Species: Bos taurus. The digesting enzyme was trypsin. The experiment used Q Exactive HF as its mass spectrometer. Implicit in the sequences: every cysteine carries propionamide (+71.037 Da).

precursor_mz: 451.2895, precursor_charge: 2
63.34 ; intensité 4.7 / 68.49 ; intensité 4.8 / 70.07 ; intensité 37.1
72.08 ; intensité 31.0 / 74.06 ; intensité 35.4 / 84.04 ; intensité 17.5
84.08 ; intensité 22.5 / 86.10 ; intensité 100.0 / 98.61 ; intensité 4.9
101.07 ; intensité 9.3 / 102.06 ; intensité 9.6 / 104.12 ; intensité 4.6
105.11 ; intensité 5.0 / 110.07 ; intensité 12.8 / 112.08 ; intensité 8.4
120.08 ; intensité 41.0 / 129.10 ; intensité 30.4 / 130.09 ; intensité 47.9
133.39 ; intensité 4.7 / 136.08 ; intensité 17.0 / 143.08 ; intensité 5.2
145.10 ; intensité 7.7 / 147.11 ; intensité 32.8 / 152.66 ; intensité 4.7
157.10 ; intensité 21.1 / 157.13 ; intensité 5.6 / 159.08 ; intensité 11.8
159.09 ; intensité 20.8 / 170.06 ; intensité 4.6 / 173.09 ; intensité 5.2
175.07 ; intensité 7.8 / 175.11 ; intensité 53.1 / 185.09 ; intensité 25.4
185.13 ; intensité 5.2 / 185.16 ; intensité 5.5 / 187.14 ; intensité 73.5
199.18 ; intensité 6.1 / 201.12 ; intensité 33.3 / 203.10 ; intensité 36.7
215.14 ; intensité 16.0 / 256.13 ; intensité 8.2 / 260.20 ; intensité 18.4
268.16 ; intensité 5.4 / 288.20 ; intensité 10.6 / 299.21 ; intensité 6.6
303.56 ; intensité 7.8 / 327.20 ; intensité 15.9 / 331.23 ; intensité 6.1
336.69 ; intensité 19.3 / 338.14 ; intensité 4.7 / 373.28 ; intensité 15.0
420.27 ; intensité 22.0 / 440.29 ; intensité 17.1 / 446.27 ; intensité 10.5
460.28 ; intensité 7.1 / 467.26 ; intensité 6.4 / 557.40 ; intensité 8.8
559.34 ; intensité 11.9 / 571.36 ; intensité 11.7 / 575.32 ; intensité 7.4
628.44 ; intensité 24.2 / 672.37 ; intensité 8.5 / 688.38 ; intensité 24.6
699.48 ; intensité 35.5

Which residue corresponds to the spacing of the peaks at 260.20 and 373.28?
Between the peaks lies a gap of 113.08, matching leucine or isoleucine (L/I), for which the residue mass is 113.08.

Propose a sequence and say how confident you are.
* TTAAAIILK, 99%

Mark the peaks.
86.10 = imm L/I, 175.11 = a2, 130.09 = y1-17, 203.10 = b2, 699.48 = y7, 74.06 = a1, 147.11 = y1, 129.10 = y1-18, 185.09 = b2-18, 628.44 = y6, 84.08 = imm K-17, 260.20 = y2, 327.20 = int AAAI, 373.28 = y3, 557.40 = y5, 256.13 = b3-18
Probable co-eluting peptide: TLEVELAK (2+), giving 215.14 = b2, 331.23 = y3, 460.28 = y4, 559.34 = y5, 688.38 = y6